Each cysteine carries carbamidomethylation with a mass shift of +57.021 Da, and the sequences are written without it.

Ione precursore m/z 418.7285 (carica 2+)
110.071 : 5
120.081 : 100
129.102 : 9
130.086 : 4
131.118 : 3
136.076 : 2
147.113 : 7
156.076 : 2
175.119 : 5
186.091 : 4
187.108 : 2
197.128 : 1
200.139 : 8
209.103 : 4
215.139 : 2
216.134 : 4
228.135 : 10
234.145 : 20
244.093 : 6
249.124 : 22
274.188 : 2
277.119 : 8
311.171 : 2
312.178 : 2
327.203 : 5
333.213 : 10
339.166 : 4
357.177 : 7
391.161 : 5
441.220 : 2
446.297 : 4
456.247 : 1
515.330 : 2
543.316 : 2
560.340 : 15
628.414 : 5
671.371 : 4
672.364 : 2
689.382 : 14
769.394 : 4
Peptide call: FENLVSK
Posterior probability: 99%
Modified residues: none; Elemental formula: C38H61N9O12; Monoisotopic mass: 835.4440 Da; Intensity explained: 86%; Cleavages seen: 6 of 6; Residues the ladder does not order: none
Fragment annotation:
Imm-F 120.08
y1-H2O 129.10
y1-NH3 130.09
y1 147.11
int(VS) 187.11
int(NL-CO) 200.14
y4-NH3++ 215.14
y2-H2O 216.13
int(NL) 228.14
y2 234.15
int(EN) 244.09
a2 249.12
b2 277.12
int(NLV) 327.20
y3 333.21
int(ENL-H2O) 339.17
int(ENL) 357.18
b3 391.16
y4 446.30
int(ENLV) 456.25
y5-NH3 543.32
y5 560.34
y6-H2O 671.37
y6 689.38

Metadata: Cleavage enzyme: trypsin. Fragment spectra were generated by HCD and measured on Orbitrap Exploris 480.